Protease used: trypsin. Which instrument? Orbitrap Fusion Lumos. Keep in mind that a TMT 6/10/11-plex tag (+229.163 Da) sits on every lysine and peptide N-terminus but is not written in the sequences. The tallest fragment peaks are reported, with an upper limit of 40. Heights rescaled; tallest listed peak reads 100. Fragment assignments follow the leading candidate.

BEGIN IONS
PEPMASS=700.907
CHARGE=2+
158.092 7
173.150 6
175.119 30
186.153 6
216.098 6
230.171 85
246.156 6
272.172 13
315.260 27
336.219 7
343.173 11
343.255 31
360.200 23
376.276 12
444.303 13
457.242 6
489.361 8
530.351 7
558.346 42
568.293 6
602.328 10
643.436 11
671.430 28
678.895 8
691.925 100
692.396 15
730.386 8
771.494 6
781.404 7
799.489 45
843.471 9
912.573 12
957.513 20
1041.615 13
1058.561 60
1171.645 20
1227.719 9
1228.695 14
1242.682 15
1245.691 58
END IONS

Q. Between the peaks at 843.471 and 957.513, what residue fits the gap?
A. The interval measures 114.042 and matches asparagine (N), residue mass 114.043.

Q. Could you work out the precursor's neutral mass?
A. 1399.799 Da, where the mass equals 2 times (m/z − 1.00728).

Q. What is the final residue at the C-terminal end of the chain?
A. R, that is, arginine.

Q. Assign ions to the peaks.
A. y1-NH3 158.092, y1 175.119, int. TN 216.098, cleaved tag 230.171, y2 246.156, a1 315.260, y3-NH3 343.173, b1 343.255, y3 360.200, b2 444.303, int. TNLQ 457.242, a3 530.351, b3 558.346, y5 602.328, a4 643.436, b4 671.430, parent-NH3²⁺ 692.396, y6 730.386, a5 771.494, b5 799.489, y7 843.471, b6 912.573, y8 957.513, b7 1041.615, y9 1058.561

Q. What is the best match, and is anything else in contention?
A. ITNLQLENAR, 0.99

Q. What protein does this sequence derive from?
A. Poly [ADP-ribose] polymerase (PARP14, A0A8P0SVD9), residues 1542 to 1551 (other genes whose proteins hold it: 3).

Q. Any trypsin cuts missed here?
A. It has none.

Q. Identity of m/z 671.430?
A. The signal at m/z 671.430 corresponds to b4, namely the first 4 residues (ITNL), charge 1+.